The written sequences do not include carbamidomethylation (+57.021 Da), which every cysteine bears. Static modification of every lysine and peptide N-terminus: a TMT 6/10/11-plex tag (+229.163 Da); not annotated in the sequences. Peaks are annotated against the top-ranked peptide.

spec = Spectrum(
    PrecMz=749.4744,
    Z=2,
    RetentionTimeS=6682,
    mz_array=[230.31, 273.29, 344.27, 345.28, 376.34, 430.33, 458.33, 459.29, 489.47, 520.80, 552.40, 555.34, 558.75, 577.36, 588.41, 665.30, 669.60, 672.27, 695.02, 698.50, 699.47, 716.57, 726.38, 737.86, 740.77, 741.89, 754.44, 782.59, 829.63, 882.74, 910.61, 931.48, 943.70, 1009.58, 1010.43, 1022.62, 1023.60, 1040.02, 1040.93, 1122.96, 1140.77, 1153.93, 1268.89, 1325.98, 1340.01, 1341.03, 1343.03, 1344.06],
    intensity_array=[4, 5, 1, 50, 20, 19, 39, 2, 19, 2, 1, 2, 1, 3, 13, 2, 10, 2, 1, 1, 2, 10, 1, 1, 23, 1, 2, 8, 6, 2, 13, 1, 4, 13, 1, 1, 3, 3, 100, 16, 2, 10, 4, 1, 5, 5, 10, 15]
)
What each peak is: y7 1040.93, b1 345.28, b2 458.33, parent-18(2+) 740.77, y1 376.34, y2 489.47, a2 430.33, b7 1009.58, y3 588.41, b6 910.61, b4 669.60, y4 716.57, y8 1153.93, b5 782.59, y5 829.63, y6 943.70, y7-17 1023.60, y8(2+) 577.36, y7(2+) 520.80, y4-17 699.47, b2 isotope 459.29, b7 isotope 1010.43
First choice: DIPNLQVIK - 99%
Modifications: only the fixed ones; Formula: C63[13C]8H122N14[15N]2O18; Calculated mass: 1496.9332 Da; Source protein: 40S ribosomal protein S10 (PAPYR_6032, A0ABQ8UG20); Neutral mass: 1496.934 Da; Residues whose order the peaks leave open: none

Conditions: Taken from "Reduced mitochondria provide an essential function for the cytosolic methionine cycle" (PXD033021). The material is from Paratrimastix pyriformis. Protein cleavage by trypsin. Spectra were acquired by CID fragmentation; the instrument was Orbitrap Fusion. The fragment scans are low resolution (about ±0.5 m/z).